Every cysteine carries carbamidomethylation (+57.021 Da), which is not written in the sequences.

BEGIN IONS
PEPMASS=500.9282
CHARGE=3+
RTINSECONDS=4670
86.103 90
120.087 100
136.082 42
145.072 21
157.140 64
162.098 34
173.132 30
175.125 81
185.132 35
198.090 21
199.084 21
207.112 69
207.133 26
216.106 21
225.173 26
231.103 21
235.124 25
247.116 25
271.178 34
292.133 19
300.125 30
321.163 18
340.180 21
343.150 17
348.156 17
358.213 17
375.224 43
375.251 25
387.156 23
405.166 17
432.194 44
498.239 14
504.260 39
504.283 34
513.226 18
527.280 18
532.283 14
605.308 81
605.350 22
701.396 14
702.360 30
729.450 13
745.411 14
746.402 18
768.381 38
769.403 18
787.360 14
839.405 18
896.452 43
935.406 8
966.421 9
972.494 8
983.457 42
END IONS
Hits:
1. AIVSFSGAYTESIR: 0.99
Modified residues: none
Elemental formula: C67H105N17O22
Calculated monoisotopic mass: 1499.7620 Da
Error: +0.5 ppm
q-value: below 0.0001
Species: Helicobacter pylori
Neutral mass: 1499.763 Da
Stretches of unproven order: A1-I2, V3-F5, S12-I13
Labelled peaks: 175.125 -> y1 | 605.308 -> y5 | 375.224 -> y3 | 896.452 -> b9 | 983.457 -> y9 | 768.381 -> y6 | 185.132 -> b2 | 271.178 -> y2-17 | 504.283 -> y4 | 605.350 -> b6 | 292.133 -> int(FSG) | 839.405 -> y7 | 358.213 -> y3-17 | 966.421 -> y9-17

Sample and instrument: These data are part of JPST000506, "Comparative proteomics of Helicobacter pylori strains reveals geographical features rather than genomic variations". Sample conditions: organism: Helicobacter pylori. Cleaved with trypsin.